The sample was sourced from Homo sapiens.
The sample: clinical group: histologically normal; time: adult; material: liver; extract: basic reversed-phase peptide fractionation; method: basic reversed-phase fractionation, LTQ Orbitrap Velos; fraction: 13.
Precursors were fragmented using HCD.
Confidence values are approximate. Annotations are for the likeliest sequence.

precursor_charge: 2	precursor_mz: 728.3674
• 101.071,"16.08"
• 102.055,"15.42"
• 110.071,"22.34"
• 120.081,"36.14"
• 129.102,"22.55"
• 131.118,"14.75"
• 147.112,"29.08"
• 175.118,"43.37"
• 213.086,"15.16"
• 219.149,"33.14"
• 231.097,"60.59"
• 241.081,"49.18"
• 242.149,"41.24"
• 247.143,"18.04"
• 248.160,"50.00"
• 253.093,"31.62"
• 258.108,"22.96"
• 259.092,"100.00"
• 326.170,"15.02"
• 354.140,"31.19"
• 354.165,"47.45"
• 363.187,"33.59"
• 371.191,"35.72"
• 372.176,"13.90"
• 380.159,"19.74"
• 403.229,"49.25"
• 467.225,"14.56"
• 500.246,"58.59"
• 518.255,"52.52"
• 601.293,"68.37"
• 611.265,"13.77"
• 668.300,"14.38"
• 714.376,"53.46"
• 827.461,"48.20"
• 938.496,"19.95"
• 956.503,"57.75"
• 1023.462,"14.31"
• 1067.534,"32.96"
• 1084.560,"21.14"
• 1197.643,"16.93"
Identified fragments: 101.071 imm. Q, 102.055 a1, 110.071 imm. H, 129.102 y1-H2O, 147.112 y1, 231.097 a2, 241.081 b2-H2O, 242.149 int(LQ), 248.160 y2, 253.093 int(HD), 258.108 int(QE), 259.092 b2, 354.140 int(THD), 354.165 b3-H2O, 363.187 y3, 371.191 int(ELQ), 372.176 b3, 467.225 int(LTHD), 500.246 y4, 601.293 y5, 611.265 b5-H2O, 714.376 y6, 827.461 y7, 1067.534 y9-NH3, 1084.560 y9, 1197.643 y10
Proposed sequence: EELQELLTHDTK - near certain
Modified residues: none
Formula: C62H102N16O24
Intensity explained: 70%
Protein match: Heme oxygenase 1 (HMOX1, P09601)
Position in protein: 215-226
Protein's organism: Homo sapiens
Precursor neutral mass: 1454.720 Da
Residues the ladder does not order: Q4-E5